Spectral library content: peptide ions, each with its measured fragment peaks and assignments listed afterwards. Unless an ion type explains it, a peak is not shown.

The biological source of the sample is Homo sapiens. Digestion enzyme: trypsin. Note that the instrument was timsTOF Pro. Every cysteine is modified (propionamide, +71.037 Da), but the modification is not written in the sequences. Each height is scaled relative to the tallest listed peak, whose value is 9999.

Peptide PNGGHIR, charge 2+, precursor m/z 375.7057
{261.644, 852} y5-NH3++|{269.124, 659} b3+|{288.198, 713} y2+|{425.263, 1634} y3+|
{539.301, 2983} y5+|{636.327, 1734} y6-NH3+|{653.347, 9999} y6+
Certainty: probable

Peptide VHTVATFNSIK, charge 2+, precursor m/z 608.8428
{209.144, 344} a2+|{237.135, 2411} b2+|{320.173, 874} b3-H2O+|{338.184, 2012} b3+|
{347.232, 774} y3+|{355.200, 498} y6++|{409.221, 707} internal HTVA|{419.241, 1076} b4-H2O+|
{434.207, 315} internal ATFN|{437.255, 370} b4+|{444.250, 278} y4-NH3+|{450.196, 334} internal TFNS|
{461.273, 1258} y4+|{470.242, 321} b9-H2O++|{490.280, 356} b5-H2O+|{508.291, 876} b5+|
{550.299, 3283} y10-H2O++|{559.305, 4384} y10++|{591.326, 1503} b6-H2O+|{599.834, 4545} precursor-H2O++|
{709.388, 3296} y6+|{738.391, 493} b7-H2O+|{756.403, 316} b7+|{763.407, 263} y7-NH3+|
{780.427, 4079} y7+|{852.438, 362} b8-H2O+|{870.437, 286} b8+|{879.493, 4253} y8+|
{939.465, 1207} b9-H2O+|{957.476, 565} b9+|{958.484, 605} b9+ isotope|{962.528, 1748} y9-H2O+|
{980.540, 9999} y9+
Certainty: secure

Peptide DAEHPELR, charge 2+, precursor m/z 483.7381
{288.206, 1304} y2+|{317.184, 282} y5-H2O++|{326.187, 549} y5++|{417.252, 643} y3+|
{453.171, 625} b4+|{477.251, 229} internal HPEL|{497.275, 788} y4-NH3+|{514.300, 9999} y4+|
{651.272, 320} a6+|{651.362, 2208} y5+|{679.261, 229} b6+|{780.399, 1034} y6+
Certainty: secure

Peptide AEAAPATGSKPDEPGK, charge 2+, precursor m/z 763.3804
{227.102, 456} internal EP|{272.126, 5751} b3+|{301.186, 1980} y3+|{343.162, 1840} b4+|
{374.204, 475} internal TGSK|{412.219, 1322} y4-H2O+|{430.232, 795} y4+|{583.296, 565} y12-H2O++|
{584.301, 894} a7+|{592.304, 9999} y12++|{612.304, 503} b7+|{624.295, 513} y6-H2O+|
{627.816, 1497} y13++|{642.309, 1972} y6+|{663.339, 1788} y14++|{754.373, 786} precursor-H2O++|
{754.879, 819} precursor-NH3++|{857.436, 616} y8+|{858.432, 673} y8+ isotope|{896.443, 447} y9-H2O+|
{914.462, 2429} y9+|{1015.505, 1082} y10+|{1086.548, 673} y11+|{1165.593, 724} y12-H2O+|
{1183.594, 7509} y12+|{1184.597, 7578} y12+ isotope
Certainty: secure

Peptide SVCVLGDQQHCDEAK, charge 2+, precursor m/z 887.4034
{347.196, 1375} y3+|{361.156, 6615} b3+|{414.199, 1092} internal LGDQ|{460.225, 9386} b4+|
{462.222, 2009} y4+|{555.300, 1128} b5-H2O+|{573.309, 3818} b5+|{601.248, 1481} y10++|
{636.268, 3548} y5+|{657.796, 2914} y11++|{707.335, 4358} y12++|{745.353, 1116} b7+|
{773.321, 5029} y6+|{785.836, 1058} y13-NH3++|{794.345, 6425} y13++|{794.848, 9999} y13++ isotope|
{843.890, 1574} y14++|{878.401, 1069} precursor-H2O++|{878.877, 1527} precursor-NH3++|{879.378, 2279} precursor-NH3++ isotope|
{901.392, 1269} y7+|{1012.409, 1069} y8-NH3+|{1029.447, 5167} y8+|{1138.529, 2266} b10+|
{1144.459, 2184} y9+|{1184.450, 1832} y10-NH3+|{1201.480, 9488} y10+|{1314.575, 5393} y11+|
{1396.612, 1022} y12-NH3+|{1413.633, 1574} y12+|{1556.637, 1080} b13+
Certainty: secure